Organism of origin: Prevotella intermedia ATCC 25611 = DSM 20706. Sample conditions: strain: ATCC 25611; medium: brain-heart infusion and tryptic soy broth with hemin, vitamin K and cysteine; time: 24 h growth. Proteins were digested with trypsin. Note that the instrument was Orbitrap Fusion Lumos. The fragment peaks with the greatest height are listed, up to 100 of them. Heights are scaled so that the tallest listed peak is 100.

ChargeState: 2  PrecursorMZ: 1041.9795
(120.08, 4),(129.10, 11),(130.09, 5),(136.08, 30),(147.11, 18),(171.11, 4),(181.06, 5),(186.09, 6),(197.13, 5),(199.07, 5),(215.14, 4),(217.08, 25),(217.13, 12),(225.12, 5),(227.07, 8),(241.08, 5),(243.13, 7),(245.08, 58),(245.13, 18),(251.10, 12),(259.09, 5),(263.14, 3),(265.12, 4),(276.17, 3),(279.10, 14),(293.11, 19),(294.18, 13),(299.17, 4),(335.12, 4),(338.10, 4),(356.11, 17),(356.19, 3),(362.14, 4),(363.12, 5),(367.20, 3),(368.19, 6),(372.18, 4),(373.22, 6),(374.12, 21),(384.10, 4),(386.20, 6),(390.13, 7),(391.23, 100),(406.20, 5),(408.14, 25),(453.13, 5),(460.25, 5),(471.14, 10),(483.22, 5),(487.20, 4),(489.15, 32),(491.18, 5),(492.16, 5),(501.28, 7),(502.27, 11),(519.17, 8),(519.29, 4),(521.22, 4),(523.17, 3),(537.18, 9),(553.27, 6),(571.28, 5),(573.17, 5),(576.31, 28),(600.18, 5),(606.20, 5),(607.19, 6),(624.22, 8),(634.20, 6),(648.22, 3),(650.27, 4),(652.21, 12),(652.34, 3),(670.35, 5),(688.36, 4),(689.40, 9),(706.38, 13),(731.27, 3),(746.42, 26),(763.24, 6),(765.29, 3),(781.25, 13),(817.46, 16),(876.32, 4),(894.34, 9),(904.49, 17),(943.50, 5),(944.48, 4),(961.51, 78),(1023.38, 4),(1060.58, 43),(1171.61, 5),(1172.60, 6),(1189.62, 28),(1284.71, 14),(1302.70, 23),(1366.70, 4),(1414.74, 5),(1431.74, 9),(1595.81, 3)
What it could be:
- DEEDYELEVGSAGLGQPFK (99%)
Monoisotopic mass: 2081.9429 Da | Error: +0.7 ppm | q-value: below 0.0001 | From protein: Ribosome maturation factor RimP (rimP, A0A1P8JI67) | Location: 62-80 | Species: Prevotella intermedia | Observed mass: 2081.944 Da
Assigned peaks: imm(F) 120.08 | y1-H2O 129.10 | y1-NH3 130.09 | imm(Y) 136.08 | y1 147.11 | int(GL) 171.11 | int(GQ) 186.09 | int(EL-CO) 215.14 | a2 217.08 | int(PF-CO) 217.13 | int(EL-H2O) 225.12 | b2-H2O 227.07 | int(EE-H2O) 241.08 | int(EL) 243.13 | b2 245.08 | int(PF) 245.13 | int(DY-CO) 251.10 | int(EE) 259.09 | int(YE-CO) 265.12 | y2-H2O 276.17 | int(DY) 279.10 | int(YE) 293.11 | y2 294.18 | int(LGQ) 299.17 | b3-H2O 356.11 | int(GLGQ) 356.19 | int(ELE) 372.18 | y3-H2O 373.22 | b3 374.12 | int(EDY-H2O) 390.13 | y3 391.23 | int(YEL) 406.20 | int(EDY) 408.14 | b4-H2O 471.14 | b4 489.15 | y4-H2O 501.28 | y4-NH3 502.27 | y4 519.29 | int(DYEL) 521.22 | int(EEDY) 537.18 | y5 576.31 | a5 624.22 | b5-H2O 634.20 | b5 652.21 | y6 689.40 | y7 746.42 | b6-H2O 763.24 | b6 781.25 | y8 817.46 | b7-H2O 876.32 | b7 894.34 | y9 904.49 | y10-H2O 943.50 | y10-NH3 944.48 | y10 961.51 | b8 1023.38 | y11 1060.58 | y12-H2O 1171.61 | y12-NH3 1172.60 | y12 1189.62 | y13 1302.70 | y14 1431.74